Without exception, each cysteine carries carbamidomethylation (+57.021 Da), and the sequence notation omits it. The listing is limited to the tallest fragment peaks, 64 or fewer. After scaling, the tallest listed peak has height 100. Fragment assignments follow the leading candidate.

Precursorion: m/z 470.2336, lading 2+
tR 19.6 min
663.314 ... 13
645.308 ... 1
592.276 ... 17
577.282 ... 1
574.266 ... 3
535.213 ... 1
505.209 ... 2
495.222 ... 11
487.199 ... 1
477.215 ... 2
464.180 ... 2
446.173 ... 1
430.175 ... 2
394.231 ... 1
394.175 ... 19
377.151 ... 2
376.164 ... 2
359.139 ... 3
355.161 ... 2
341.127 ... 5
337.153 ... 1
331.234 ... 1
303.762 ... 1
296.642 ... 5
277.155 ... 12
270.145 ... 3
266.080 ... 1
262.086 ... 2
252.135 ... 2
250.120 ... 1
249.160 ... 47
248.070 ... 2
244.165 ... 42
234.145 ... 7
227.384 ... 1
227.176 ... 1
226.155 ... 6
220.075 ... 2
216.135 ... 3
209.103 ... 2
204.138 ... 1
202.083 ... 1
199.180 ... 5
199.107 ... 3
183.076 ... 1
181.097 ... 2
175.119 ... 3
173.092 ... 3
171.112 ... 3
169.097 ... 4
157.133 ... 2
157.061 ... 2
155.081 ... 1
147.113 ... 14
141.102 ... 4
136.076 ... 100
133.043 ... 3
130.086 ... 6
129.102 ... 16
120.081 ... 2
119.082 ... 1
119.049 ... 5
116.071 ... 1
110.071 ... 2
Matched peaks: 147.113 = y1+ +K; 234.145 = y2+ +S; 394.175 = y3+ +C; 495.222 = y4+ +T; 592.276 = y5+ +P; 296.642 = y5++; 663.314 = y6+ +A; 277.155 = b2+ +YL; 129.102 = y1-H2O+; 130.086 = y1-NH3+; 216.135 = y2-H2O+; 376.164 = y3-H2O+; 377.151 = y3-NH3+; 477.215 = y4-H2O+; 574.266 = y5-H2O+; 645.308 = y6-H2O+; 249.160 = a2+; 141.102 = int(AP-CO); 169.097 = int(AP); 171.112 = int(PT-CO); 181.097 = int(PT-H2O); 199.107 = int(PT); 220.075 = int(CS-CO); 248.070 = int(CS); 252.135 = int(APT-H2O); 262.086 = int(TC); 270.145 = int(APT); 341.127 = int(PTC-H2O); 359.139 = int(PTC); 430.175 = int(APTC); 446.173 = int(PTCS); 133.043 = imm C(cam); 136.076 = imm Y
Rank 1: YLAPTCSK
Confidence: confident, 99%
Elemental formula: C41H66N10O13S; Calculated mass: 938.4532 Da; Bond coverage: 6 of 7; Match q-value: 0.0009; Protein's organism: Drosophila melanogaster; Precursor neutral mass: 938.453 Da

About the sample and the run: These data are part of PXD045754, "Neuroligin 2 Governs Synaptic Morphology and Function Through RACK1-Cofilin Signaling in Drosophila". The sample is from Drosophila melanogaster. Conditions of this sample: extract: affinity pull-down. Peptides were generated by digestion with trypsin. Instrument: Q Exactive, HCD.